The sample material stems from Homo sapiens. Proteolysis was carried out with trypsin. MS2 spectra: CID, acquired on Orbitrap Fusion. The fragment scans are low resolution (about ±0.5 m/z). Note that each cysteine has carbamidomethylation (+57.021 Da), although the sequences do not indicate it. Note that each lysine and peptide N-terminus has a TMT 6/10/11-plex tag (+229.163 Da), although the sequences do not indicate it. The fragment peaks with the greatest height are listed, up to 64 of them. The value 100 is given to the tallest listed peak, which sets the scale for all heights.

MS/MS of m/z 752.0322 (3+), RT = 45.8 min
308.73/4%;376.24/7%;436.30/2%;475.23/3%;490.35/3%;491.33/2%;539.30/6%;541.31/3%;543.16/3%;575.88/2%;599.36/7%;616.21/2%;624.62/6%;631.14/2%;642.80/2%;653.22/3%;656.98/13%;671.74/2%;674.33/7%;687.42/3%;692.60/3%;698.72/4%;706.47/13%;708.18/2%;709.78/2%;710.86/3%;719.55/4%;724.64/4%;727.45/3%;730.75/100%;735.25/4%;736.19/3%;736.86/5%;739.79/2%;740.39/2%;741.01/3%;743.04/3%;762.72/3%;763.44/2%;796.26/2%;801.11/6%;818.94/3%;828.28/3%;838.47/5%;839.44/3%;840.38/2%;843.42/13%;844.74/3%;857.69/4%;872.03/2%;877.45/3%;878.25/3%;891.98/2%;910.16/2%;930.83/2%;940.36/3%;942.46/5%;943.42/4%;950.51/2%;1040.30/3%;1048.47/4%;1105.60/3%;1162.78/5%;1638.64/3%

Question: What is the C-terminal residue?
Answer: Arginine, symbol R.

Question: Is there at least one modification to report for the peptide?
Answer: Yes. Present: oxidation on M4.

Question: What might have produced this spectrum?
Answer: RDDM[+15.9949]ESLGYVLMYFNR (prob. 0.99)

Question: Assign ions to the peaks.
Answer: 308.73 [b3++]; 436.30 [y3]; 656.98 [b9++]; 706.47 [b10++]; 730.75 [y5]; 763.44 [b4]; 843.42 [y6]; 877.45 [y14++]; 910.16 [b13++]; 942.46 [y7]; 943.42 [y7 isotope]; 1105.60 [y8]; 1162.78 [y9]

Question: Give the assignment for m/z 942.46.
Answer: Peak m/z 942.46 -> y7: the last 7 residues (VLMYFNR), charge 1+.